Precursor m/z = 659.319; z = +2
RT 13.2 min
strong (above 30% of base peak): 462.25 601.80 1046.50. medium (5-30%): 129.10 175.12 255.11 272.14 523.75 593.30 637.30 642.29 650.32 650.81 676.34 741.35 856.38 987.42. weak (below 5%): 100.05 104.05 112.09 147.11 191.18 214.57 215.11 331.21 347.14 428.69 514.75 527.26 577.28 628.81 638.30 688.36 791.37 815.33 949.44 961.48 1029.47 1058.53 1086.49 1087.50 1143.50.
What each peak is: 104.05 [immonium M] | 112.09 [immonium R-NH3] | 175.12 [y(1)] | 215.11 [y(2)-NH3] | 255.11 [b(2)-NH3] | 272.14 [b(2)] | 331.21 [y(3)] | 428.69 [b(8)++] | 462.25 [y(4)] | 514.75 [y(10)-H2O++] | 523.75 [y(10)++] | 527.26 [b(5)] | 577.28 [y(5)] | 593.30 [y(11)-NH3++] | 601.80 [y(11)++] | 642.29 [b(6)] | 650.32 [prec-H2O++] | 650.81 [prec-NH3++] | 676.34 [y(6)] | 741.35 [b(7)] | 791.37 [y(7)] | 856.38 [b(8)] | 949.44 [y(9)] | 987.42 [b(9)] | 1029.47 [y(10)-NH3] | 1046.50 [y(10)] | 1086.49 [b(10)] | 1143.50 [b(11)]
Best match: DRPGTDVDMVGR (99%)
PTMs: none
Molecular formula: C52H88N18O20S
Theoretical neutral mass: 1316.6143 Da
Bonds covered: 10 of 11
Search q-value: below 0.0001
Source protein: CoA-binding protein (C3Y92_10280, A0A4P6HKB0)
Measured neutral mass: 1316.623 Da

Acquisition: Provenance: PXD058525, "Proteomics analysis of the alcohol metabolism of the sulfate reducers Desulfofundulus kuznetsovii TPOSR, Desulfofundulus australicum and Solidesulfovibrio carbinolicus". Digested with trypsin. Data were collected with HCD fragmentation on Orbitrap Exploris 480.